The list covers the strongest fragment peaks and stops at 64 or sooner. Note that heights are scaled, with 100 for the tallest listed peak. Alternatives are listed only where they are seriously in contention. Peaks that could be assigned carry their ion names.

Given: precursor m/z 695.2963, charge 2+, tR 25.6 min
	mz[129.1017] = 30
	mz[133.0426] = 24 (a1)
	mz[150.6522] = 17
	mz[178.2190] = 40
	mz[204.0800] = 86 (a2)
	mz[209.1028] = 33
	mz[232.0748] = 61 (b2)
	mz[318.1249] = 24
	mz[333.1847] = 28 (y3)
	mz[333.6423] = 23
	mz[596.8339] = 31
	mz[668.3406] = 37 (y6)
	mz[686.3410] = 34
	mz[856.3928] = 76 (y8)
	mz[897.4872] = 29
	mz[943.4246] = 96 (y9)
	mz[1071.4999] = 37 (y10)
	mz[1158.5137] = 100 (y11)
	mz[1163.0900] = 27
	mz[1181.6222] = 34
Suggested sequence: C(+57.02)ASQSGMTAYGTR (near certain)
Precursor error: -2.3 ppm | Matched intensity: 63% | Backbone bonds with an ion: 6 of 12 | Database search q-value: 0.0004 | Precursor neutral mass: 1388.578 Da | Residues whose order the peaks leave open: C1-A2, G6-M7, T8-Y10, G11-R13

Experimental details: The sample derives from Homo sapiens. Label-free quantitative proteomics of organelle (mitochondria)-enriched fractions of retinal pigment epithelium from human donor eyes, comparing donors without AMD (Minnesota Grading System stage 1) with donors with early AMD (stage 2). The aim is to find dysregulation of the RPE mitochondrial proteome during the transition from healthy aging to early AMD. Cleavage enzyme: trypsin. The mass spectrometer used for acquisition was Orbitrap Fusion Lumos.